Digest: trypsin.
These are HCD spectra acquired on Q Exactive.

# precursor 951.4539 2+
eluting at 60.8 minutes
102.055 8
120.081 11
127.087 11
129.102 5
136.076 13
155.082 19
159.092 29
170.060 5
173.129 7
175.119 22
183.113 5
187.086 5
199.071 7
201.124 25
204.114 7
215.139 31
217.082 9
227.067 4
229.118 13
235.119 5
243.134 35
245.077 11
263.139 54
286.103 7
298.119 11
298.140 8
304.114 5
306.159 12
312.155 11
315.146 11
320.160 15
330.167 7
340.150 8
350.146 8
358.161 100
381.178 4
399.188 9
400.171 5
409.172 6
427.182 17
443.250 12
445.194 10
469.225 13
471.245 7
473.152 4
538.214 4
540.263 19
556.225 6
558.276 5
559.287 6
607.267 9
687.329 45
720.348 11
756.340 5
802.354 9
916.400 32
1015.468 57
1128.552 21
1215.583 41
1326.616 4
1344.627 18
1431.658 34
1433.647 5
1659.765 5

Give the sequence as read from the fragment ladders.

The precursor is at m/z 951.4539, its charge is 2+, and its neutral mass is 1900.893 Da.

y ions read from the C-terminal end; the starting point is water plus a proton (19.018):
y1 175.119: +156.101 = R
y2 306.159: +131.040 = M
y3 469.225: +163.066 = Y
y4 540.263: +71.038 = A
y6 802.354: +262.091 = maybe D + F, or M + M; order not shown
y7 916.400: +114.046 = N
y8 1015.468: +99.068 = V
y9 1128.552: +113.084 = L/I
y11 1344.627: +216.075 = maybe D + T, or E + S; order not shown
y12 1431.658: +87.031 = S
y14 1659.765: +228.107 = maybe D + L/I, or E + V, or M + P; order not shown
Gap from the last y ion to MH+: 242.14 = maybe E + L/I, or K + N; order not shown

Take a proton (1.007) as the start and read the b series from the N-terminus:
b2 243.134: +242.127 = maybe E + L/I, or K + N; order not shown
b3 358.161: +115.027 = D
b4 471.245: +113.084 = L/I
b5 558.276: +87.031 = S
b(n) 1215.583: +657.307 = a gap of unknown composition

The complement of y 802.354 lies 115.03 from b 1215.583: D
The complement of y 540.263 lies 147.06 from b 1215.583: F

These singly charged ions give only part of the sequence: <gap 242.127>DLS<gap 216.075>LVNDFAYMR. L stands for leucine or isoleucine, which have the same mass.

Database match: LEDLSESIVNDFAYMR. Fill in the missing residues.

242.127 Da is LE, whose residues add up to 242.127.
216.075 Da is ES, whose residues add up to 216.075.
Calculated mass 1900.888 Da; observed 1900.893 Da.

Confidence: confident
Explained peaks:
102.055: Imm-E
120.081: Imm-F
136.076: Imm-Y
173.129: internal-LS-28
175.119: y1
183.113: internal-LS-18
199.071: internal-SE-18
201.124: internal-LS
215.139: a2
217.082: internal-SE
227.067: internal-ED-18
229.118: internal-DL
243.134: b2
245.077: internal-ED
286.103: internal-SES-18
304.114: internal-SES
306.159: y2
330.167: a3
340.150: b3-18
358.161: b3
443.250: a4
445.194: internal-EDLS
469.225: y3
471.245: b4
540.263: y4
558.276: b5
756.340: b7-18
802.354: y6
916.400: y7
1015.468: y8
1128.552: y9
1215.583: b11
1326.616: y11-18
1344.627: y11
1431.658: y12
1659.765: y14